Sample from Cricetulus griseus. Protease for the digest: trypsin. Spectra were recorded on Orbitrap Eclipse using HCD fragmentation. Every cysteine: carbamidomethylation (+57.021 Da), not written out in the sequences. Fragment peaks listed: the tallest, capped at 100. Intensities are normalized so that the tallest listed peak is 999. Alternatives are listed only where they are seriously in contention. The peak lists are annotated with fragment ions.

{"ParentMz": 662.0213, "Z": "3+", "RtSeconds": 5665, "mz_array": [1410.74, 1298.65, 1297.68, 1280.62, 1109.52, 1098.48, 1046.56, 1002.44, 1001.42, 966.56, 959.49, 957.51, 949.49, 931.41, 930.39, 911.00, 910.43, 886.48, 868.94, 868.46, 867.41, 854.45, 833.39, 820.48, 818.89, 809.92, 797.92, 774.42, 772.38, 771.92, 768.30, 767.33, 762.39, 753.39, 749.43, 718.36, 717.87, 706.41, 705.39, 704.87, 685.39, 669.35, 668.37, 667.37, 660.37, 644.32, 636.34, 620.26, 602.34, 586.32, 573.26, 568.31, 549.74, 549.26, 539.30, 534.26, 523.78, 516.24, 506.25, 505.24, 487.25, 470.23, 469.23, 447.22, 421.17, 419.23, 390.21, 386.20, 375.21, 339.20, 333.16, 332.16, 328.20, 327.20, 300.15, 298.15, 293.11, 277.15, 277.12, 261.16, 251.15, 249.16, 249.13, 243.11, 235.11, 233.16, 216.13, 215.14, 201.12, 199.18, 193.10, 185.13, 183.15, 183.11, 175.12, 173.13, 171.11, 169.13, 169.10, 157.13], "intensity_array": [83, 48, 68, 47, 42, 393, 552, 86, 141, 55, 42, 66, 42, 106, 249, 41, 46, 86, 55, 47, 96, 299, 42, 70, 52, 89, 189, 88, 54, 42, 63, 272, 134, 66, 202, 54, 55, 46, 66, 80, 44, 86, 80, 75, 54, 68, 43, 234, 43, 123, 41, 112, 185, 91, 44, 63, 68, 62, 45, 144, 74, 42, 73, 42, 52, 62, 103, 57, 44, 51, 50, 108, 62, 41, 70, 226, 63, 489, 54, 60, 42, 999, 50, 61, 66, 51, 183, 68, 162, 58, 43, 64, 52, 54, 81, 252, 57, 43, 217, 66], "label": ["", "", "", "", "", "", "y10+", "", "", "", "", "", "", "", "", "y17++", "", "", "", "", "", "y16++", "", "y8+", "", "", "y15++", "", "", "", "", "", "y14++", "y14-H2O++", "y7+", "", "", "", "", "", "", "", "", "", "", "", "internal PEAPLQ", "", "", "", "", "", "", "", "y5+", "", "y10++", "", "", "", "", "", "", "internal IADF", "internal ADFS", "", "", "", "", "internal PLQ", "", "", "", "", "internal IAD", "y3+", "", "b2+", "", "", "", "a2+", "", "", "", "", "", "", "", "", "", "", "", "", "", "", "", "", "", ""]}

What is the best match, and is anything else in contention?
YLIADFSKPEAPLQIHAA
Certainty: 99%